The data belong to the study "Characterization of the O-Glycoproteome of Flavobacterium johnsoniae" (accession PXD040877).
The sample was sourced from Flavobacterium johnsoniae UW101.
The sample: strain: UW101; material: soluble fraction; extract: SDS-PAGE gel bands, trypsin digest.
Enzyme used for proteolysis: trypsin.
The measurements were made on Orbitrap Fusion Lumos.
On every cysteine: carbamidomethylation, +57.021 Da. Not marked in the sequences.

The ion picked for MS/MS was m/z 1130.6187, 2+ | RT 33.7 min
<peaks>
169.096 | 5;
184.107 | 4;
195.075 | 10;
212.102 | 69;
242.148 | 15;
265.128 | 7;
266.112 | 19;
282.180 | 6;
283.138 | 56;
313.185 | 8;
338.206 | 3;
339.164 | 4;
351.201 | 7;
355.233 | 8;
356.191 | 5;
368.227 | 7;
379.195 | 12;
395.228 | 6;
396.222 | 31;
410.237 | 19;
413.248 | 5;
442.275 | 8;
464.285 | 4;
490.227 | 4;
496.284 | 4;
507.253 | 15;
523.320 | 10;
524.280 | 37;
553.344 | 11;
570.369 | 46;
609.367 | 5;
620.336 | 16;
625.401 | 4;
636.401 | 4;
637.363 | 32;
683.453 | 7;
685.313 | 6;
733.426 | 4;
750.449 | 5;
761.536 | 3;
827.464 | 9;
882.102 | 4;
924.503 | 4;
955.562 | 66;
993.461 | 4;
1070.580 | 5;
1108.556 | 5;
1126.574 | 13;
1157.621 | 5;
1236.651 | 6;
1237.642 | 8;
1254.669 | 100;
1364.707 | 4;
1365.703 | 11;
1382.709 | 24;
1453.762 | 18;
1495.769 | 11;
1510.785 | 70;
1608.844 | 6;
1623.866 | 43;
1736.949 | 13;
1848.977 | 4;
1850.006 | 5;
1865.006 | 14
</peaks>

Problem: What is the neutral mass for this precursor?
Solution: The expression (m/z − 1.00728) × 2 evaluates to 2259.223 Da.

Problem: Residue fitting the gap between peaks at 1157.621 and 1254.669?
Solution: Gap 97.048: proline (P), residue mass 97.053.

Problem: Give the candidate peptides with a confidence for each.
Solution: NPAIQIIGAQPSDGSQIPGIRK, probability 99%

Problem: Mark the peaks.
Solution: 570.37 -> y5, 683.45 -> y6, 955.56 -> y9, 1070.58 -> y10, 1157.62 -> y11, 1254.67 -> y12, 1453.76 -> y14, 1510.79 -> y15, 1623.87 -> y16, 1736.95 -> y17, 1865.01 -> y18, 212.10 -> b2, 283.14 -> b3, 396.22 -> b4, 524.28 -> b5, 637.36 -> b6, 750.45 -> b7, 553.34 -> y5-NH3, 1236.65 -> y12-H2O, 1237.64 -> y12-NH3, 1364.71 -> y13-H2O, 1365.70 -> y13-NH3, 924.50 -> y18-NH3++, 195.08 -> b2-NH3, 265.13 -> b3-H2O, 266.11 -> b3-NH3, 379.20 -> b4-NH3, 507.25 -> b5-NH3, 620.34 -> b6-NH3, 733.43 -> b7-NH3, 184.11 -> a2, 368.23 -> a4, 496.28 -> a5, 609.37 -> a6, 169.10 -> int. PA, 242.15 -> int. IQ, 282.18 -> int. PAI, 313.19 -> int. AIQ, 355.23 -> int. IQI, 410.24 -> int. PAIQ, 523.32 -> int. PAIQI, 636.40 -> int. PAIQII

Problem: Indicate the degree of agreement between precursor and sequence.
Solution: -4.7 ppm, based on a calculated m/z of 1130.6240.

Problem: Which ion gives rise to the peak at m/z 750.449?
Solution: That's b7 at m/z 750.449, in other words the first 7 residues (NPAIQII), charge 1+.

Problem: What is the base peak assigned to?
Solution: m/z 1254.669 is due to y12, that is, the last 12 residues (PSDGSQIPGIRK), charge 1+.